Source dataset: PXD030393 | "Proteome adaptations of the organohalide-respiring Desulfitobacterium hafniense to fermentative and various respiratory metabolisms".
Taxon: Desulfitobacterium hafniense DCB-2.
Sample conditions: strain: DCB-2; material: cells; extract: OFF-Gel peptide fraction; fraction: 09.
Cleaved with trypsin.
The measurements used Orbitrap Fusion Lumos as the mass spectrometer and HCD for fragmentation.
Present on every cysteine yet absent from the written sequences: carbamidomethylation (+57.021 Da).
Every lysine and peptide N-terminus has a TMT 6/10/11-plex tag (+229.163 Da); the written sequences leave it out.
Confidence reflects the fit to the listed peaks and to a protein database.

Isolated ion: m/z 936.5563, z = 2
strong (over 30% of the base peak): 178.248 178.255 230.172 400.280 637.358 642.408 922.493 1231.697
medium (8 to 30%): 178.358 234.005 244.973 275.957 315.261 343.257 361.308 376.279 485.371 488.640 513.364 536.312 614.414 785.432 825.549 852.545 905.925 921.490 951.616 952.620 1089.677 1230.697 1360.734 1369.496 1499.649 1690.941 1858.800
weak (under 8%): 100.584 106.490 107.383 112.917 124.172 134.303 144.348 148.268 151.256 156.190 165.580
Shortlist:
1. LGIEPLVHFTCK (secure, 99%)
Modified residues: only the fixed ones
Calculated mass: 1871.0745 Da
Error: +12.6 ppm
Explained intensity: 43%
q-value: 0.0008
From protein: Methylenetetrahydrofolate reductase (Dhaf_0077, B8FY41)
Protein positions: 75-86
Protein's organism: Desulfitobacterium hafniense
Matched peaks:
230.172 cleaved tag
315.261 a1
343.257 b1
376.279 y1
400.280 b2
485.371 a3
513.364 b3
536.312 y2
614.414 a4
637.358 y3
642.408 b4
852.545 b6
921.490 y5
951.616 b7
1230.697 y8